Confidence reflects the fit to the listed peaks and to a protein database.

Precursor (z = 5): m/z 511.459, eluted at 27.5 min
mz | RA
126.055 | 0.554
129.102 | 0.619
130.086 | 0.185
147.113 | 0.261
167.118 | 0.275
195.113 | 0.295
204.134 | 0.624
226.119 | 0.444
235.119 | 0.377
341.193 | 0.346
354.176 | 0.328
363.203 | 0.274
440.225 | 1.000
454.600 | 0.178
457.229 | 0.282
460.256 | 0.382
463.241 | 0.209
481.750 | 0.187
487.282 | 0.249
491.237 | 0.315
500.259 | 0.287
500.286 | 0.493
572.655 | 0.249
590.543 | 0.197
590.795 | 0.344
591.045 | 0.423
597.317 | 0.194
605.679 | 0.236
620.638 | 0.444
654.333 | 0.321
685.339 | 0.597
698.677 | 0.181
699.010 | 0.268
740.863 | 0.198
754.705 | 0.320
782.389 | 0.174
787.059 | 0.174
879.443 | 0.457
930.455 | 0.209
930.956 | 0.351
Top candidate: PPPPAPHPQQHPQQHPQNQAHGK (99%)
Modifications: none | Chemical formula: C112H165N39O31 | Organism: Homo sapiens | Observed mass: 2552.259 Da
Peak identities: y1-H2O = 129.102; y1-NH3 = 130.086; y1 = 147.113; a2 = 167.118; b2 = 195.113; y2 = 204.134; int(PQ) = 226.119; int(PH) = 235.119; y3 = 341.193; int(PQQ) = 354.176; int(PPPA) = 363.203; y8^2 = 440.225; y12^3 = 457.229; b5 = 460.256; int(HPQQ) = 491.237; int(PPAPH) = 500.259; int(PPPAPH) = 597.317; y16^3 = 620.638; y6 = 654.333; y12^2 = 685.339; y18^3 = 698.677; y18^3 13C = 699.010; y20^3 = 754.705; y7 = 782.389; y21^3 = 787.059; y8 = 879.443; y16^2 = 930.455; y16^2 13C = 930.956

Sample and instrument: The sample was obtained from Homo sapiens. Conditions of this sample: clinical group: histologically normal; time: fetal; material: liver; extract: basic reversed-phase peptide fractionation; method: basic reversed-phase fractionation, LTQ Orbitrap Elite; fraction: 16. Peptides were fragmented with HCD.